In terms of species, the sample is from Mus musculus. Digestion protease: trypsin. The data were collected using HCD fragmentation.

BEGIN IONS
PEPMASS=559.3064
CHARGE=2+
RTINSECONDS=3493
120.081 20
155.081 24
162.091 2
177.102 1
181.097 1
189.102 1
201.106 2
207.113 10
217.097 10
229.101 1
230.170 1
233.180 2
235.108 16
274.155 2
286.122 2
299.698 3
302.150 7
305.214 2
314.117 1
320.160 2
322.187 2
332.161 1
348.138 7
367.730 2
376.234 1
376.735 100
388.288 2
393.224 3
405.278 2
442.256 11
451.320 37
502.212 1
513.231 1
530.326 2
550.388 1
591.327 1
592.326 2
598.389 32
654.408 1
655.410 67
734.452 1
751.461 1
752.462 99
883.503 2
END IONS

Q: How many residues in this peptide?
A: The peptide is 7 residues long.

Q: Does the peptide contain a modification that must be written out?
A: Yes, modified as follows: a TMTpro tag on K7.

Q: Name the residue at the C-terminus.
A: Lysine, K.

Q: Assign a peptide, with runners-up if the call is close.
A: FSMPGFK[TMTpro] [99%]

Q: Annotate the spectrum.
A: 451.320: y1, 598.389: y2, 655.410: y3, 752.462: y4, 376.735: y4 2+, 883.503: y5, 442.256: y5 2+, 235.108: b2, 734.452: y4-H2O, 217.097: b2-H2O, 348.138: b3-H2O, 502.212: b5-H2O, 207.113: a2, 155.081: internal-PG, 201.106: internal-MP-CO, 229.101: internal-MP, 286.122: internal-MPG, 302.150: internal-PGF, 120.081: F immonium, 305.214: intact tag